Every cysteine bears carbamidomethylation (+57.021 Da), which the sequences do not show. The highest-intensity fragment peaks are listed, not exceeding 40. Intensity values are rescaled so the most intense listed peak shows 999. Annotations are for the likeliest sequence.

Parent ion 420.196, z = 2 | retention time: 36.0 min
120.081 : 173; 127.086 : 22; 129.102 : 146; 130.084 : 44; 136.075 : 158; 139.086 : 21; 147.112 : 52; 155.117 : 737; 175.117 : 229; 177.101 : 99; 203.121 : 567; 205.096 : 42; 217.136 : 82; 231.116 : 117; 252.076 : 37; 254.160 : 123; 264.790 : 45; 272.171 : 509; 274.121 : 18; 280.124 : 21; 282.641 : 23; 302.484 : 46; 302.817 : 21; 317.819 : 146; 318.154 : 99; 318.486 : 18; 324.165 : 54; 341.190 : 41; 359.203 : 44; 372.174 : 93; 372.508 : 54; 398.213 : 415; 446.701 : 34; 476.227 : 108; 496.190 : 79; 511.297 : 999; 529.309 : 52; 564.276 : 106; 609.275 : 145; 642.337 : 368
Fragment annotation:
175.117	y1 +R
272.171	y2 +P
496.190	y4 +GS(ph)
609.275	y5 +I
231.116	b2 +VM
254.160	y2-H2O
341.190	y3-H3PO4
398.213	y4-H3PO4
511.297	y5-H3PO4
642.337	y6-H3PO4
203.121	a2
Peptide: VMIGS(ph)PR, almost certain
Elemental formula: C32H59N10O12PS
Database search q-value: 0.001
Taxon: Homo sapiens
Observed mass: 838.377 Da
Order not shown by the fragments: V1-M2, G4-S5

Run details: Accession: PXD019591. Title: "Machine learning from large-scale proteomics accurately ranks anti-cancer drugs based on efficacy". Taxon: Homo sapiens. Sample conditions: material: cancer cell line. Proteolysis was carried out with trypsin. The instrument was Q Exactive Plus.